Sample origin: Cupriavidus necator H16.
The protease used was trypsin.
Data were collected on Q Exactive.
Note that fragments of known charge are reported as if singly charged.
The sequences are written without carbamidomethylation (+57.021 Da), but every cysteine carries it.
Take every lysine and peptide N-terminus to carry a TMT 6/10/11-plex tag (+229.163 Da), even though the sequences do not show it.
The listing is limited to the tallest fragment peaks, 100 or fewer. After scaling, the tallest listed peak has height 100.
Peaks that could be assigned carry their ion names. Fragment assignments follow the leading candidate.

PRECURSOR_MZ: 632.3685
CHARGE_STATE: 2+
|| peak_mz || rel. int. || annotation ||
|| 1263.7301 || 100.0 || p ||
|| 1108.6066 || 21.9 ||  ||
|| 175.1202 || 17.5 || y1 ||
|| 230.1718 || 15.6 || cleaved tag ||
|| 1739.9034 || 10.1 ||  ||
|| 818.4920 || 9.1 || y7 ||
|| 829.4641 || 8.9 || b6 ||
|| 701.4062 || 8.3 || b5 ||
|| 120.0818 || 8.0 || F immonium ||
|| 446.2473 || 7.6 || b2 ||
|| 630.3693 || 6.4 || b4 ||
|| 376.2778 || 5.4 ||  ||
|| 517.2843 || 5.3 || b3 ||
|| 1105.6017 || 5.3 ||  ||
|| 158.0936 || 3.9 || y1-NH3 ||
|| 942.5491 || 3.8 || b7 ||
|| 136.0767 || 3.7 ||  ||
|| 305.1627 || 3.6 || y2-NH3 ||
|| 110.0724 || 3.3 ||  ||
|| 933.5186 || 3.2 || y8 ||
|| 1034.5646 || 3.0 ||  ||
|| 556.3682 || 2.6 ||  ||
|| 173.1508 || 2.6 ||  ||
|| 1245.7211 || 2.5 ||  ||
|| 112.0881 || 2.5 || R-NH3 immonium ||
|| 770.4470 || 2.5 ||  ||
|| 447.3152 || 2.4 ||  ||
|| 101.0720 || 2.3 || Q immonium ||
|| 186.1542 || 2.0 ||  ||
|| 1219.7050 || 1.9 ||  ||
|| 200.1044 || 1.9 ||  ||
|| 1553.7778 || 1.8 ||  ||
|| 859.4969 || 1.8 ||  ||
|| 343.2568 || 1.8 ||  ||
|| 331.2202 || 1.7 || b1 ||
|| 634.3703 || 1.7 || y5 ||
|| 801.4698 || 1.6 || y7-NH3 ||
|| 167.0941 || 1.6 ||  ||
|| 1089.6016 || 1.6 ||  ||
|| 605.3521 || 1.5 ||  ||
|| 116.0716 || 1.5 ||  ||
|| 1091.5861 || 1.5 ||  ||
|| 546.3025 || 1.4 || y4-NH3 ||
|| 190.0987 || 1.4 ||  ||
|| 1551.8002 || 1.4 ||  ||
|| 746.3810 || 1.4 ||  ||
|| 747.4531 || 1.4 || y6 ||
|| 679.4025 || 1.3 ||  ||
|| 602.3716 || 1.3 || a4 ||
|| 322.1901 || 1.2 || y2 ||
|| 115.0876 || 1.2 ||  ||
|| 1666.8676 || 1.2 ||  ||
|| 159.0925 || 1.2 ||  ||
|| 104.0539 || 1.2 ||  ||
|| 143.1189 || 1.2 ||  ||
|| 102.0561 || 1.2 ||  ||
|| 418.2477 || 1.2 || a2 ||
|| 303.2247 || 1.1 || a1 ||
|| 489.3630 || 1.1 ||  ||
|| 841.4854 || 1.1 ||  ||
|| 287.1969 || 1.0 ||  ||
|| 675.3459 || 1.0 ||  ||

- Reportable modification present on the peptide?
  None to report.

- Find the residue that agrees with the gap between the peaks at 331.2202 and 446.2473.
  gap=115.0271; residue=aspartate (D); residue mass=115.0269

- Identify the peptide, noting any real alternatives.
  TDAIAQLFR (99%)